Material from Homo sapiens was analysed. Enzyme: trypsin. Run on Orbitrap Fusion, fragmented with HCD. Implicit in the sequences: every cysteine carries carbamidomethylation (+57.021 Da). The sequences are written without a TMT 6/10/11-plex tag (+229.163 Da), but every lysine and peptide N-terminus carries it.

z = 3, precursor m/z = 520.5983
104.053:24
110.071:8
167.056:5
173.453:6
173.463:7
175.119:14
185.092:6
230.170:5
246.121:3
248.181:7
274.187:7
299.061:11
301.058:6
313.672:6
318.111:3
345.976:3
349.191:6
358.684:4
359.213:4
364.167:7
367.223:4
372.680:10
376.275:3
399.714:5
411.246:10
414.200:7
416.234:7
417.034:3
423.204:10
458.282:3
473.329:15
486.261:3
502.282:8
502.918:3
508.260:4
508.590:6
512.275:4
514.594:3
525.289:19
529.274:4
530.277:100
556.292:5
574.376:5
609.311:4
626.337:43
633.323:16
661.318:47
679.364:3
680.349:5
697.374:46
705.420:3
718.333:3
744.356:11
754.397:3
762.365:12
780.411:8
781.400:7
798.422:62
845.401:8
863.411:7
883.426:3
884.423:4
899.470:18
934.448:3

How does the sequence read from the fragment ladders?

Precursor m/z = 520.5983, charge = 3+, neutral mass = 1558.773 Da.

The y ions, taken from the C-terminus, build up from water plus a proton (19.018):
y1 175.119: +156.101 = R
y2 274.187: +99.068 = V
y3 411.246: +137.059 = H
y4 525.289: +114.043 = N
y5 626.337: +101.048 = T
y6 697.374: +71.037 = A
y7 798.422: +101.048 = T
y8 899.470: +101.048 = T
From the last y ion to the intact peptide (MH+): 660.31 = an unresolved gap

b series, read from the N-terminus, starting from a proton (1.007):
b1 359.213: +358.206 = E with the terminal +229.16
b2 416.234: +57.021 = G
b3 530.277: +114.043 = N
b4 661.318: +131.041 = M
b5 762.365: +101.047 = T
b6 863.411: +101.046 = T
b7 934.448: +71.037 = A

So the match is EGNMTTATNHVR, and its mass works out to 1558.772 Da.

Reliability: 99%
Annotated peaks: b3 at 530.28; y7 at 798.42; b4 at 661.32; y6 at 697.37; y5 at 626.34; imm M at 104.05; y4 at 525.29; y8 at 899.47; a4 at 633.32; y1 at 175.12; b5 at 762.37; b5-H2O at 744.36; y3 at 411.25; imm H at 110.07; a3 at 502.28; y7-H2O at 780.41; b6-H2O at 845.40; y2 at 274.19; b6 at 863.41; b2 at 416.23; y7-NH3 at 781.40; y5^2+ at 313.67; y6^2+ at 349.19; y6-NH3 at 680.35; cleaved tag at 230.17; y7^2+ at 399.71; b1 at 359.21; y5-NH3 at 609.31; y4-NH3 at 508.26; y6-H2O at 679.36; p-H2O^3+ at 514.59; b7 at 934.45